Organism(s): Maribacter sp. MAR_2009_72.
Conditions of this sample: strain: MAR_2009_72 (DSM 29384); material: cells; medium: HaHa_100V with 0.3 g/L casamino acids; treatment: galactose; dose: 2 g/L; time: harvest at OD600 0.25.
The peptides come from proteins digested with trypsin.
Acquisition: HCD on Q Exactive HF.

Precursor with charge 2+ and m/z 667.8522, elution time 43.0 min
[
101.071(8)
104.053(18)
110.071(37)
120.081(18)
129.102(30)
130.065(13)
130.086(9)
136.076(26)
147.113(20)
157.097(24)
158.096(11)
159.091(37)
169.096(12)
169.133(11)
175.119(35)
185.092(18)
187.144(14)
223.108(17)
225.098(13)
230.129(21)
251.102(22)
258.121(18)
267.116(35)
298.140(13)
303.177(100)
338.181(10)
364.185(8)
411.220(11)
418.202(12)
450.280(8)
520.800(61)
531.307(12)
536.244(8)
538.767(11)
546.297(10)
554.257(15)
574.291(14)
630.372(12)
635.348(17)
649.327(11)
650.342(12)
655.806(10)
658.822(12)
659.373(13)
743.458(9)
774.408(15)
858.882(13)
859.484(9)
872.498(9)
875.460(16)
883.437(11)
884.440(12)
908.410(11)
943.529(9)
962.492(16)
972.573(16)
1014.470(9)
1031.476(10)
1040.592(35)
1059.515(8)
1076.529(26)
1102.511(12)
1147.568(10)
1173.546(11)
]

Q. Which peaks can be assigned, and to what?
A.
immonium M	104.05
immonium Y	136.08
y(1)	175.12
a(2)	267.12
PAE internal	298.14
PAEL internal	411.22
y(9) 2+	520.80
y(4)	531.31
y(5)	630.37
y(6)	743.46
y(7)	872.50
y(8)	943.53
y(9)	1040.59

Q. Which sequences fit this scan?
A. MYPAELVKPMR
Chance of being right: 99%

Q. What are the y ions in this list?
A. y1, y4, y5, y6, y7, y8 and y9.

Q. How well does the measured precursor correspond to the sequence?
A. The mass error is +0.9 ppm, as the calculated m/z is 667.8516.

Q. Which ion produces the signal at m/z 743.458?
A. The signal at m/z 743.458 corresponds to y(6), namely the last 6 residues (LVKPMR), charge 1+.

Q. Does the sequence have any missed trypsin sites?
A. No, none.